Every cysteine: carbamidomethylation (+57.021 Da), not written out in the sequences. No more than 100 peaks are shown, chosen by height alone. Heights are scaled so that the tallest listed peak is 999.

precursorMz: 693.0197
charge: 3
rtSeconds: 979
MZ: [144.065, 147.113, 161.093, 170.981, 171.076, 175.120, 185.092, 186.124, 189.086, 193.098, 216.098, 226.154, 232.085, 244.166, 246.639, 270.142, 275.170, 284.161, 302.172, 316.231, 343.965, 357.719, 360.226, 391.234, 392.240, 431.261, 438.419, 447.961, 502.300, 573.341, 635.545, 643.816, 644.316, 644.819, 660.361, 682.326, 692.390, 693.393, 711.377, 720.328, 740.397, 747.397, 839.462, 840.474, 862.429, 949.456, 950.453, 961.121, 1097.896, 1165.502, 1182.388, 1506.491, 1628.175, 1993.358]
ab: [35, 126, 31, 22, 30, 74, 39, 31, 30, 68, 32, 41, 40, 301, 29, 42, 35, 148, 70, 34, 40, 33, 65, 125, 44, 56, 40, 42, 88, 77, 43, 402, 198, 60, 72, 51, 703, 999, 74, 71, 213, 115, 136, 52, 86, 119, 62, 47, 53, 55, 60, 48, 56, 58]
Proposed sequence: KPPTTTNVTSTSDSSAAAAAAK (99%)
Molecular formula: C85H145N25O35; Mass error: +1.8 ppm; Backbone bonds with an ion: 12 of 21; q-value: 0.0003
Marked peaks: [(147.113, "y(1)"), (226.154, "b(2)"), (360.226, "y(4)"), (431.261, "y(5)"), (502.300, "y(6)"), (573.341, "y(7)"), (660.361, "y(8)"), (740.397, "b(7)"), (747.397, "y(9)"), (839.462, "b(8)"), (862.429, "y(10)"), (949.456, "y(11)"), (950.453, "y(11) isotope")]

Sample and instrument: Digestion: trypsin. Method used for fragmentation: HCD.